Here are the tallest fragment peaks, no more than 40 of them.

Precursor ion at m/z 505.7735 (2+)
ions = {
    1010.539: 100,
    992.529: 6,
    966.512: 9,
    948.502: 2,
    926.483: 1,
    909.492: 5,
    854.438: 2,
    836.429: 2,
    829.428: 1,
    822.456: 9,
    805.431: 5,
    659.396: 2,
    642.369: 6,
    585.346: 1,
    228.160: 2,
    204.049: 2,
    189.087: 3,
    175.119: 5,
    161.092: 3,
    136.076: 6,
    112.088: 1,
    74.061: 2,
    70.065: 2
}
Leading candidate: TSYGGTLRR (prob. 99%)
Formula: C42H71N15O14
Calculated monoisotopic mass: 1009.5305 Da
Precursor mass error: +1.9 ppm
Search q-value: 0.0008
Taxon: Homo sapiens
Neutral mass: 1009.532 Da
Order not fixed by the main ion series: G4-R8
Identified fragments: {"74.061": "a1", "112.088": "imm R-NH3", "136.076": "imm Y", "161.092": "a2", "175.119": "y1", "189.087": "b2", "585.346": "y5-NH3", "642.369": "y6-NH3", "659.396": "y6", "805.431": "y7-NH3", "822.456": "y7", "836.429": "b8", "909.492": "y8", "1010.539": "precursor"}

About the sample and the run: The sample was prepared from Homo sapiens. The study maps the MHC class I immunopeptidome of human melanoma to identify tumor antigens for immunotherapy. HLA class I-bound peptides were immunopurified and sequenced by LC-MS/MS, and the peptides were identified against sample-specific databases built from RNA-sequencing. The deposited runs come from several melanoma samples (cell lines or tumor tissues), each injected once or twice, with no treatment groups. Sample conditions: extract: MHC class I immunoprecipitated peptides. No enzymatic digestion preceded the measurement of these peptides. Spectrometer: orbitrap.